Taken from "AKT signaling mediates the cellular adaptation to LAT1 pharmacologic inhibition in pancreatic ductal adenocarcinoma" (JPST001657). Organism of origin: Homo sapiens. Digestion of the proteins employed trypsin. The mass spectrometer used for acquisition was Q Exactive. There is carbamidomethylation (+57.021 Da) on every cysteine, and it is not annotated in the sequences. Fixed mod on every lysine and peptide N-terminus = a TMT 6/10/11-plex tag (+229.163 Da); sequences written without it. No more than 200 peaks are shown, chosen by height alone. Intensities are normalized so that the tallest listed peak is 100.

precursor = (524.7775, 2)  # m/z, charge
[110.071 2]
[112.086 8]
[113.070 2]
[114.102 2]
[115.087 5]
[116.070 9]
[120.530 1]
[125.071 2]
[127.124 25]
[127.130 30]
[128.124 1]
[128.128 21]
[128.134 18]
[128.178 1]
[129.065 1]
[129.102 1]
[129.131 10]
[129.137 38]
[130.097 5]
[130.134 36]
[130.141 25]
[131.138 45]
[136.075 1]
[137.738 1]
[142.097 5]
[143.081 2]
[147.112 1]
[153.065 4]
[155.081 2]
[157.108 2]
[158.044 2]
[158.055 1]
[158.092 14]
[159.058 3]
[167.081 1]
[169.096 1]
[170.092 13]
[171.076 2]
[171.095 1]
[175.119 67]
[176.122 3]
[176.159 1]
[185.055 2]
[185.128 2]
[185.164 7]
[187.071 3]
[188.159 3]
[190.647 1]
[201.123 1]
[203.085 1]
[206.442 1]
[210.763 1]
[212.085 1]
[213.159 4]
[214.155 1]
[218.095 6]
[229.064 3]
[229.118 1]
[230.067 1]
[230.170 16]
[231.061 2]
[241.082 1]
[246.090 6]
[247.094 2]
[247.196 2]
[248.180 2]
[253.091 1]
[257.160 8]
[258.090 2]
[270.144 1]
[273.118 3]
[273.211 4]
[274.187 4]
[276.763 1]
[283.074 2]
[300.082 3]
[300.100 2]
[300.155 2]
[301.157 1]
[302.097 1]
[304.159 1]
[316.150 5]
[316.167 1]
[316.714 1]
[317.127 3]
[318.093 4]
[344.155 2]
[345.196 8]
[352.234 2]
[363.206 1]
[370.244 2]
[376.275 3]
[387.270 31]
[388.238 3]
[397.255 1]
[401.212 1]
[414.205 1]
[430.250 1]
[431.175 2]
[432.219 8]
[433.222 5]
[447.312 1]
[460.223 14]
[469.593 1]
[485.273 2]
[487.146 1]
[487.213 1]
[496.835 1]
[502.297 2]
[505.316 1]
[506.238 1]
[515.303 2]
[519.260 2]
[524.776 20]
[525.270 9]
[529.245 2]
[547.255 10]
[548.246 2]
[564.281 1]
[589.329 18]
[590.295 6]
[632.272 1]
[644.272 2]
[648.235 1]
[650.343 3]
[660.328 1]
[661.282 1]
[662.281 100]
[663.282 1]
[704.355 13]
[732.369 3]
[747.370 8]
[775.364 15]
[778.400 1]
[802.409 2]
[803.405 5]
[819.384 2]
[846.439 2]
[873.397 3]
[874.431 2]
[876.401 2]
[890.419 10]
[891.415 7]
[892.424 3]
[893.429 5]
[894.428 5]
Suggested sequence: DDSDLVR [0.99]
PTMs: only the fixed ones
Chemical formula: C40[13C]4H74N11[15N]O17
Monoisotopic mass: 1047.5399 Da
Error: +0.5 ppm
Intensity explained: 72%
Protein: Sister chromatid cohesion protein PDS5 homolog B (PDS5B, Q9NTI5)
Location: 1202-1208
Species: Homo sapiens
Order taken from the database: none
Labelled peaks:
| m/z | ion |
|---|---|
| 175.119 | y1 |
| 274.187 | y2 |
| 387.270 | y3 |
| 502.297 | y4 |
| 589.329 | y5 |
| 704.355 | y6 |
| 345.196 | b1 |
| 460.223 | b2 |
| 547.255 | b3 |
| 662.281 | b4 |
| 775.364 | b5 |
| 874.431 | b6 |
| 157.108 | y1-H2O |
| 158.092 | y1-NH3 |
| 257.160 | y2-NH3 |
| 370.244 | y3-NH3 |
| 485.273 | y4-NH3 |
| 529.245 | b3-H2O |
| 644.272 | b4-H2O |
| 519.260 | a3 |
| 747.370 | a5 |
| 846.439 | a6 |
| 524.776 | parent++ |
| 185.164 | internal LV-CO |
| 201.123 | internal DL-CO |
| 213.159 | internal LV |
| 229.118 | internal DL |
| 300.082 | internal DSD-H2O |
| 316.150 | internal SDL |
| 318.093 | internal DSD |
| 431.175 | internal DSDL |
| 112.086 | immonium R-NH3 |
| 230.170 | tag ion |
| 127.124 | tag reporter |
| 127.130 | tag reporter |
| 128.124 | tag reporter |
| 128.128 | tag reporter |
| 128.134 | tag reporter |
| 129.131 | tag reporter |
| 129.137 | tag reporter |
| 130.134 | tag reporter |
| 130.141 | tag reporter |
| 131.138 | tag reporter |
| 176.122 | y1 iso1 |
| 663.282 | b4 iso1 |